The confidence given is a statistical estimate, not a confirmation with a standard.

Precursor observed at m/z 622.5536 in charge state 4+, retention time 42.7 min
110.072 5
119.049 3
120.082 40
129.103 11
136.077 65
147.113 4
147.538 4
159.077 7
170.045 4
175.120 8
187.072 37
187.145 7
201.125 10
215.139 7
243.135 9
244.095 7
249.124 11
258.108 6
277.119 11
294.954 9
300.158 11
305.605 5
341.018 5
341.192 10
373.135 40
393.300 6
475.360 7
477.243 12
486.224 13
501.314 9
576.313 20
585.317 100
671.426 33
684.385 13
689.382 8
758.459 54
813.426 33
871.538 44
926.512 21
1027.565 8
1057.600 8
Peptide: FEKNNEYGDTVYTIEVPFHGK
Chance of being right: 0.90
Mods: none
Chemical formula: C114H163N27O36
Theoretical neutral mass: 2486.1754 Da
Error: +4.0 ppm
Backbone bonds with an ion: 8 of 20
Protein's organism: Homo sapiens
Precursor neutral mass: 2486.185 Da
Residues whose order the peaks leave open: F1-E2, K3-Y12, P17-F18, H19-G20
Marked peaks: 110.072 = H immonium | 120.082 = F immonium | 129.103 = y1-H2O | 136.077 = Y immonium | 147.113 = y1 | 187.145 = internal-TI-CO | 201.125 = internal-TV | 215.139 = internal-TI | 243.135 = internal-IE | 244.095 = internal-NE | 249.124 = a2 | 277.119 = b2 | 341.192 = y3 | 585.317 = y5 | 684.385 = y6 | 813.426 = y7 | 926.512 = y8 | 1027.565 = y9

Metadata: Material from Homo sapiens was analysed. Cleaved with trypsin. Fragmentation technique: HCD.